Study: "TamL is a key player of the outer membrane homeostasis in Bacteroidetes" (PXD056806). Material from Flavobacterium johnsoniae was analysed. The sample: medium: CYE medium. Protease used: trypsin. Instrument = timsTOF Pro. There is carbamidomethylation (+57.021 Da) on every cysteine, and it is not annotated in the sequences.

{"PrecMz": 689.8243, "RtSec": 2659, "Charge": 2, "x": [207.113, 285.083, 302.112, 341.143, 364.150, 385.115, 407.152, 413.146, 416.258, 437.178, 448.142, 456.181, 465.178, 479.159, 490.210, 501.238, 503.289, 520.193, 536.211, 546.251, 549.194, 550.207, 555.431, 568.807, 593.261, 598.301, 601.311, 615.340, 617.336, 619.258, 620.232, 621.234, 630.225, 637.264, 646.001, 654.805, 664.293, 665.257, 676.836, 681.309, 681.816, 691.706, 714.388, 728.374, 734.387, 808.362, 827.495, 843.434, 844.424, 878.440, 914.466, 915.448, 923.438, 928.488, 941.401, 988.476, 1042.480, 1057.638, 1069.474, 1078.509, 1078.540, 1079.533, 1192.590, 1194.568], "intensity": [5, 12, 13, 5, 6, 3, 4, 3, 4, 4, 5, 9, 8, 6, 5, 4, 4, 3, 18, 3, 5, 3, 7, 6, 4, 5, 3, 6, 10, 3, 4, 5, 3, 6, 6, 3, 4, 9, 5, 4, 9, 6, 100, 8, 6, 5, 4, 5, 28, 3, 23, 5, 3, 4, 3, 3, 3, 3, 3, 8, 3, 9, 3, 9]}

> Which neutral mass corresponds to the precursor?
1377.634 Da, from (m/z − 1.00728) × 2.

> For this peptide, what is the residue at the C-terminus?
Arginine, symbol R.

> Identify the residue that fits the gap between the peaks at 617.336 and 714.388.
Here the gap is 97.052, a match for proline (P) with its residue mass of 97.053.

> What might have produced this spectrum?
WDYAEPNSGLAR (confidence 99%)

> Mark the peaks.
| m/z | ion |
|---|---|
| 416.26 | y(4) |
| 503.29 | y(5) |
| 617.34 | y(6) |
| 714.39 | y(7) |
| 843.43 | y(8) |
| 914.47 | y(9) |
| 302.11 | b(2) |
| 465.18 | b(3) |
| 536.21 | b(4) |
| 665.26 | b(5) |
| 437.18 | a(3) |
| 637.26 | a(5) |
| 681.31 | precursor-NH3^2 |
| 341.14 | internal-EPN |
| 364.15 | internal-YAE |

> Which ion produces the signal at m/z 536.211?
The ion observed at m/z 536.211 is b(4). It represents the first 4 residues (WDYA), charge 1+.

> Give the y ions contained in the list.
y4, y5, y6, y7, y8 and y9.

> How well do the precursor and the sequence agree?
Compared with the calculated m/z (689.8229), the error amounts to +2.0 ppm.

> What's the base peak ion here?
What appears at m/z 714.388 is y(7), namely the last 7 residues (PNSGLAR), charge 1+.